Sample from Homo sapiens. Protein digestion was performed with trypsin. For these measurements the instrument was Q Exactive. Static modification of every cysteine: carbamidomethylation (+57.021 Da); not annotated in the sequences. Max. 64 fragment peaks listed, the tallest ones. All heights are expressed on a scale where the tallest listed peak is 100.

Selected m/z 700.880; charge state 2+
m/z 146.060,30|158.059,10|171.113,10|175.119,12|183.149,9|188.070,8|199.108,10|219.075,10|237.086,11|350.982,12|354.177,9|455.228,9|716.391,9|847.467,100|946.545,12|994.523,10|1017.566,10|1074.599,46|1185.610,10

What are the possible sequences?
TPQGAVPAYLLDR (prob. 99%)

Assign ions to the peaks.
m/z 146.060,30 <unknown>|158.059,10 <unknown>|171.113,10 <a2>|175.119,12 <y1>|183.149,9 <unknown>|188.070,8 <unknown>|199.108,10 <b2>|219.075,10 <unknown>|237.086,11 <unknown>|350.982,12 <unknown>|354.177,9 <internal PQGA>|455.228,9 <b5>|716.391,9 <unknown>|847.467,100 <y7>|946.545,12 <y8>|994.523,10 <unknown>|1017.566,10 <y9>|1074.599,46 <y10>|1185.610,10 <y11-NH3>

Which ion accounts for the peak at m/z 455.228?
Ion: b5. m/z: 455.228. Corresponds to the first 5 residues (TPQGA), charge 1+.

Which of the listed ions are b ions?
b2 and b5.

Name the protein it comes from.
Ribosome biogenesis protein NSA2 homolog (NSA2, O95478), residues 81 to 93.